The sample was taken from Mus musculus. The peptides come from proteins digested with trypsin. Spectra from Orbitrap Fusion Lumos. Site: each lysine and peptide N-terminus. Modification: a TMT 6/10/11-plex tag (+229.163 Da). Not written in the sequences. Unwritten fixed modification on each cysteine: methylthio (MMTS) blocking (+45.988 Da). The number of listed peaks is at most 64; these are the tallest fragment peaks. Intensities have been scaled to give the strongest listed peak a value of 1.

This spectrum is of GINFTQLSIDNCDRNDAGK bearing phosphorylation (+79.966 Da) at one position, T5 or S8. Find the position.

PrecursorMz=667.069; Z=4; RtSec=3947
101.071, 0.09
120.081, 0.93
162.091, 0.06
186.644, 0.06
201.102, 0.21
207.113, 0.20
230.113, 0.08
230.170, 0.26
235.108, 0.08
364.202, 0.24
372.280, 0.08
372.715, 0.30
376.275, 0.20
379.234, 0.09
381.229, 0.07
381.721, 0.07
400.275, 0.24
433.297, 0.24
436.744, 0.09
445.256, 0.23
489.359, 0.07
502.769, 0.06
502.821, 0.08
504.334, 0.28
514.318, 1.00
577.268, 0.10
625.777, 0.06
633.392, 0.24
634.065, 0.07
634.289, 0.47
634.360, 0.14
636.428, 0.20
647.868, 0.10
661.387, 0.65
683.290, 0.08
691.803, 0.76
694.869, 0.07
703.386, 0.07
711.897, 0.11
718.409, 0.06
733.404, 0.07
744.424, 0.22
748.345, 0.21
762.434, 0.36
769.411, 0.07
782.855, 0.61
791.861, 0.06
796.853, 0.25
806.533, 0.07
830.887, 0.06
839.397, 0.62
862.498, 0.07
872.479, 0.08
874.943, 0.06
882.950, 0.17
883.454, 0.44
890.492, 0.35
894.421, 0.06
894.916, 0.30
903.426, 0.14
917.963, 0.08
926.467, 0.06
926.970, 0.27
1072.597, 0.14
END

The site turns out to be S8: GINFTQLS(ph)IDNCDRNDAGK. The observation of b5 at 762.434 and b6 at 890.492 is consistent with S8 and inconsistent with T5.

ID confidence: secure
Peaks accounted for: [(101.071, "immonium Q"), (120.081, "immonium F"), (230.113, "int(TQ)"), (230.170, "tag ion"), (372.280, "a2"), (376.275, "y1"), (400.275, "b2"), (433.297, "y2"), (436.744, "y6-NH3^2+"), (445.256, "y6^2+"), (502.769, "y7^2+"), (504.334, "y3"), (514.318, "b3"), (577.268, "y8^2+"), (625.777, "y9-NH3^2+"), (633.392, "a4"), (634.289, "y9^2+"), (661.387, "b4"), (683.290, "y10-NH3^2+"), (691.803, "y10^2+"), (733.404, "y5"), (744.424, "b5-H2O"), (748.345, "y11^2+"), (762.434, "b5"), (782.855, "y12-H3PO4^2+"), (839.397, "y13-H3PO4^2+"), (862.498, "a6"), (872.479, "b6-H2O"), (890.492, "b6"), (903.426, "y14-H3PO4^2+"), (1072.597, "b8-H3PO4")]